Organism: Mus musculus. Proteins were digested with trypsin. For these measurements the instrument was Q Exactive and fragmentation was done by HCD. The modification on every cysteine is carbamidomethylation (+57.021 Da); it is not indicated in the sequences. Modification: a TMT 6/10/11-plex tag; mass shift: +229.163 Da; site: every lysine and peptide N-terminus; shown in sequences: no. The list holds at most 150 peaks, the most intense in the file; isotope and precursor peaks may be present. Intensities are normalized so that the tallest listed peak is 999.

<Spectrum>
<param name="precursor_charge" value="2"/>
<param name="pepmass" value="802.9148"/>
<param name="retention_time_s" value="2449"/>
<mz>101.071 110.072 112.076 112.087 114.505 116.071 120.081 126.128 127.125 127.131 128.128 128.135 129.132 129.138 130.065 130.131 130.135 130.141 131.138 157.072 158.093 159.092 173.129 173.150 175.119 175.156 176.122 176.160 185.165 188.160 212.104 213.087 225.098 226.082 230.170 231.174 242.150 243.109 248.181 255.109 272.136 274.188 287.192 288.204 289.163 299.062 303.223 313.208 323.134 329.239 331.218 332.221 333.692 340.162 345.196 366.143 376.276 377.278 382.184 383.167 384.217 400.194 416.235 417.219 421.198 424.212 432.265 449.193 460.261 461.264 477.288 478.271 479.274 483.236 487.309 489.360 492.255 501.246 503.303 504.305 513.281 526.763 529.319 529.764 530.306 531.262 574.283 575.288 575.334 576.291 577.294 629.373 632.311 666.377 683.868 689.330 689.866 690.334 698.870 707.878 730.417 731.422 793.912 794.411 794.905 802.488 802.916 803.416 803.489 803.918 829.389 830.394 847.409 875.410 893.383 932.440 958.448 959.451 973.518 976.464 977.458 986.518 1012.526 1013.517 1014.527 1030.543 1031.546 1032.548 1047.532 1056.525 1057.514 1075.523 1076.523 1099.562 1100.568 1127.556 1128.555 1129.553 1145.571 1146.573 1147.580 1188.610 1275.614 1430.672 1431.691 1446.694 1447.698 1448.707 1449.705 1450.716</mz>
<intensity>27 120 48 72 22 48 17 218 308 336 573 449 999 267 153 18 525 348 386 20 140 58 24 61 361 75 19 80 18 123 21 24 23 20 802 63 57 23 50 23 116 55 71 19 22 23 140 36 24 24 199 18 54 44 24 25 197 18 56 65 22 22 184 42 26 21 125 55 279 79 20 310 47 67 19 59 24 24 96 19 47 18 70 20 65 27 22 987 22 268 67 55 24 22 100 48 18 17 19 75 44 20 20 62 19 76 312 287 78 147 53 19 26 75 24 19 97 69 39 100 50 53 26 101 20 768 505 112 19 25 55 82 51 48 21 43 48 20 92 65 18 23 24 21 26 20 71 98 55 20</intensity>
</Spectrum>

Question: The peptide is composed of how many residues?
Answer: Residue count: 12.

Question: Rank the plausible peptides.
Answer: TEN(+0.98)GGWTVIQNR [99%]

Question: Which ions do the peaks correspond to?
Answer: reporter (129.132), b3 (575.288), intact tag (230.170), y9 (1030.543), reporter (128.128), reporter (130.135), y9 M+1 (1031.546), reporter (128.135), reporter (131.138), y1 (175.119), reporter (130.141), reporter (127.131), prec²⁺ (802.916), reporter (127.125), prec²⁺ M+1 (803.416), b2 (460.261), b3 M+1 (576.291), reporter (129.138), reporter (126.128), b1 (331.218), prec²⁺ M+2 (803.918), y1-NH3 (158.093), a1 (303.223), a2 (432.265), y2-NH3 (272.136), y9 M+2 (1032.548), y9-NH3 (1013.517), b7 (976.464), b7-H2O (958.448), y10 (1145.571), b8 (1075.523), b2 M+1 (461.264), b6 (875.410), imm(R-NH3) (112.087), b7-H2O M+1 (959.451), b3 M+2 (577.294), y10 M+1 (1146.573), y4 (530.306), intact tag M+1 (231.174), imm(W) (159.092), IQ internal (242.150), b8-H2O (1057.514), y5 (629.373), b8 M+1 (1076.523), b7 M+1 (977.458), y10-H2O M+1 (1128.555), b5 (689.330), y4-NH3 (513.281), y6 (730.417), y10-H2O (1127.556), y3 (417.219), y8 (973.518), imm(Q) (101.071), a6 (847.409), y9-H2O (1012.526), b4 (632.311), QN internal (243.109), b9 (1188.610), y2 (289.163), y3-NH3 (400.194), prec-H2O²⁺ (793.912), y6 M+1 (731.422), y9-NH3 M+1 (1014.527), y10-H2O M+2 (1129.553), y1 M+1 (176.122), a8 (1047.532), reporter (130.131), b1 M+1 (332.221), y10 M+2 (1147.580), b5 M+1 (690.334)

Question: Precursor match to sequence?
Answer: The m/z should be 802.9151 in theory, so the error is -0.4 ppm.

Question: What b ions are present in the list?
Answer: b1, b2, b3, b4, b5, b6, b7, b8 and b9.